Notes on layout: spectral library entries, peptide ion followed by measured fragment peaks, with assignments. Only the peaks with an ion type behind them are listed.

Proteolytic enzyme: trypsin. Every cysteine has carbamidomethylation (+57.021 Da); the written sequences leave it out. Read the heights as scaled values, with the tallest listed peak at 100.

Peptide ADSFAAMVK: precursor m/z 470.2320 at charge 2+
#1 104.053=11 imm. M
#2 120.081=100 imm. F
#3 129.102=33 y1-H2O
#4 130.086=24 y1-NH3
#5 147.112=42 y1
#6 159.076=50 a2
#7 187.071=59 b2
#8 246.181=32 y2
#9 256.092=12 b3-H2O
#10 274.102=11 b3
#11 274.121=25 int(AAM)
#12 290.148=10 int(FAA)
#13 306.144=14 int(SFA)
#14 377.181=24 int(SFAA)
#15 377.221=25 y3
#16 448.257=33 y4
#17 492.207=9 b5
#18 519.294=83 y5
#19 666.362=27 y6
#20 753.394=52 y7
#21 868.422=17 y8
Posterior probability: 0.99

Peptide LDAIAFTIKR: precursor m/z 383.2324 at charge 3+
#1 120.081=36 imm. F
#2 157.133=41 int(AI-CO)
#3 158.092=3 y1-NH3
#4 159.076=10 int(DA-CO)
#5 175.119=29 y1
#6 185.128=20 int(AI)
#7 187.071=16 int(DA)
#8 191.117=8 int(AF-CO)
#9 201.123=19 a2
#10 219.112=3 int(AF)
#11 229.118=16 b2
#12 242.186=2 int(IK)
#13 250.171=2 y4-H2O^2
#14 256.165=4 int(AIA)
#15 259.177=3 y4^2
#16 272.159=3 a3
#17 282.144=2 b3-H2O
#18 286.187=3 y2-NH3
#19 300.154=18 b3
#20 302.148=2 int(AFT-H2O)
#21 303.212=6 y2
#22 320.160=2 int(AFT)
#23 323.705=2 y5-H2O^2
#24 332.710=10 y5^2
#25 359.222=2 y6-H2O^2
#26 368.228=16 y6^2
#27 371.191=4 int(DAIA)
#28 399.268=2 y3-NH3
#29 416.296=9 y3
#30 424.770=7 y7^2
#31 460.289=4 y8^2
#32 517.344=37 y4
#33 517.803=4 y9^2
#34 646.404=2 y5-H2O
#35 664.412=49 y5
#36 717.443=4 y6-H2O
#37 718.424=5 y6-NH3
#38 735.449=100 y6
#39 848.532=11 y7
Posterior probability: 0.99

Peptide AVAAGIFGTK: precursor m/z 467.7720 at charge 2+
#1 115.087=7 int(AA-CO)
#2 120.081=12 imm. F
#3 129.102=7 y1-H2O
#4 130.086=2 y1-NH3
#5 143.081=5 int(AA)
#6 143.117=100 a2
#7 147.112=4 y1
#8 159.076=2 int(GT)
#9 171.112=48 b2
#10 177.102=2 int(FG-CO)
#11 200.102=4 int(AAG)
#12 205.097=4 int(FG)
#13 230.149=2 y2-H2O
#14 242.149=14 b3
#15 248.160=5 y2
#16 285.191=8 a4
#17 287.170=2 y3-H2O
#18 305.180=15 y3
#19 306.143=2 int(FGT)
#20 313.185=6 b4
#21 434.237=3 y4-H2O
#22 452.248=30 y4
#23 565.333=5 y5
#24 622.353=27 y6
#25 693.391=23 y7
#26 746.417=5 y8-H2O
#27 764.428=69 y8
Posterior probability: 0.99

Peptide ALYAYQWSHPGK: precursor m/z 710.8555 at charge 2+
#1 101.071=3 imm. Q
#2 110.071=5 imm. H
#3 129.102=5 y1-H2O
#4 130.086=3 y1-NH3
#5 136.075=100 imm. Y
#6 147.113=6 y1
#7 157.133=44 a2
#8 185.128=31 b2
#9 204.134=10 y2
#10 207.112=15 int(YA-CO)
#11 235.107=16 int(YA)
#12 235.118=5 int(HP)
#13 249.159=3 int(LY-CO)
#14 277.154=3 int(LY)
#15 283.176=4 y3-H2O
#16 292.128=9 int(YQ)
#17 301.186=55 y3
#18 348.191=39 b3
#19 363.165=4 int(AYQ)
#20 391.234=4 a4
#21 393.165=4 int(WSH-H2O)
#22 398.170=4 int(YAY)
#23 411.177=8 int(WSH)
#24 419.228=13 b4
#25 438.244=10 y4
#26 501.743=4 y8^2
#27 525.277=15 y5
#28 526.227=3 int(YAYQ)
#29 537.264=4 y9^2
#30 539.234=3 int(QWSH)
#31 618.791=5 y10^2
#32 693.341=3 y6-H2O
#33 821.403=7 y7-H2O
#34 822.387=13 y7-NH3
#35 839.415=16 y7
#36 1002.477=36 y8
#37 1073.514=30 y9
#38 1236.577=17 y10
Posterior probability: 0.99

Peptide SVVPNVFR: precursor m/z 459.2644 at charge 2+
#1 120.081=3 imm. F
#2 159.112=53 a2
#3 169.133=1 int(VP-CO)
#4 175.118=9 y1
#5 187.107=53 b2
#6 197.128=1 int(VP)
#7 212.102=7 int(PN)
#8 286.175=3 b3
#9 305.160=1 y2-NH3
#10 308.165=4 y5-NH3^2
#11 311.170=6 int(VPN)
#12 316.678=26 y5^2
#13 322.186=3 y2
#14 366.212=2 y6^2
#15 404.227=1 y3-NH3
#16 421.254=4 y3
#17 518.270=3 y4-NH3
#18 535.297=13 y4
#19 615.322=5 y5-NH3
#20 632.349=100 y5
#21 731.418=25 y6
Posterior probability: 0.99

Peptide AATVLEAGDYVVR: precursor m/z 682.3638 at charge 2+
#1 115.087=10 a2
#2 136.075=10 imm. Y
#3 143.081=12 b2
#4 155.081=4 int(AT-H2O)
#5 171.149=19 int(VV-CO)
#6 173.091=5 int(AT)
#7 173.128=20 int(TV-CO)
#8 175.118=28 y1
#9 183.112=6 int(TV-H2O)
#10 185.164=10 int(VL-CO)
#11 199.143=9 int(VV)
#12 201.123=14 int(TV)
#13 213.159=8 int(VL)
#14 215.138=8 int(LE-CO)
#15 226.118=51 b3-H2O
#16 243.133=10 int(LE)
#17 244.092=4 int(AGD)
#18 244.128=34 b3
#19 274.187=5 y2
#20 314.170=6 int(LEA)
#21 314.206=4 int(TVL)
#22 315.201=7 a4
#23 325.186=34 b4-H2O
#24 343.196=11 b4
#25 438.269=6 b5-H2O
#26 456.280=4 b5
#27 536.317=39 y4
#28 567.313=5 b6-H2O
#29 651.346=7 y5
#30 708.366=45 y6
#31 779.402=74 y7
#32 890.432=13 y8-H2O
#33 908.444=95 y8
#34 1021.528=100 y9
#35 1120.598=17 y10
Posterior probability: 0.99